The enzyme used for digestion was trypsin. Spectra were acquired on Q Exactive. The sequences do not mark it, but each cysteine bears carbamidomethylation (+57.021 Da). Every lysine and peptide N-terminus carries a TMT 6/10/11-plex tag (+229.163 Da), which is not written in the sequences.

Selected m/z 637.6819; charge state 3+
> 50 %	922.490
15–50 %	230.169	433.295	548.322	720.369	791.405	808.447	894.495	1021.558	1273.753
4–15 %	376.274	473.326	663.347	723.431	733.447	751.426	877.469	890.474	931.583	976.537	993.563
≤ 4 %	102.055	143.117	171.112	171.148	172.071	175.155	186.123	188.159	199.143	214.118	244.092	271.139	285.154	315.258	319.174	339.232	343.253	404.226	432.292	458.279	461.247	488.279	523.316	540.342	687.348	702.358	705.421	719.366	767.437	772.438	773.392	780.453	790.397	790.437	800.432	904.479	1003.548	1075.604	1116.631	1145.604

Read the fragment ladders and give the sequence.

The precursor is at m/z 637.6819, its charge is 3+, and its neutral mass is 1910.024 Da.

y series, reading in from the C-terminus, initial value water plus a proton (19.018):
y1 376.274: +357.256 = K(+229.16)
y2 433.295: +57.021 = G
y3 548.322: +115.027 = D
y4 663.347: +115.025 = D
y5 720.369: +57.022 = G
y6 791.405: +71.036 = A
y7 890.474: +99.069 = V
Spacing between the final y ion and MH+: 1020.56 = an open gap

b-ion series, N-terminus onward, starting at 1.007 (a proton):
b 523.316: +522.309 = perhaps H + R, after taking off the terminal +229.16 (order unknown)
b 751.426: +228.110 = perhaps D + L/I, or E + V, or M + P (order unknown)
b 808.447: +57.021 = G
b 922.490: +114.043 = N
b 1021.558: +99.068 = V

Partial sequence: {522.309}{228.110}GNVVAGDDGK.

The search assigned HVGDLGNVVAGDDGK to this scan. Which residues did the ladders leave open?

522.309 Da is (+229.16)-HVG, whose residues add up to 522.312.
228.110 Da is DL, whose residues add up to 228.111.
Peptide mass: 1910.026 Da (calculated).

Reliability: very high
Interpreted peaks: LG-CO internal (143.117), LG internal (171.112), VV-CO internal (171.148), GN internal (172.071), NV-CO internal (186.123), VV internal (199.143), NV internal (214.118), intact tag (230.169), AGD internal (244.092), GNV internal (271.139), LGN internal (285.154), a1 (339.232), y1 (376.274), y2 (433.295), b3 (523.316), y3 (548.322), y4 (663.347), y5-H2O (702.358), y5 (720.369), a5 (723.431), b5 (751.426), y6-H2O (773.392), a6 (780.453), b6-H2O (790.437), y6 (791.405), b6 (808.447), y7 (890.474), a7 (894.495), b7-H2O (904.479), b7 (922.490), a8 (993.563), b8-H2O (1003.548), b8 (1021.558)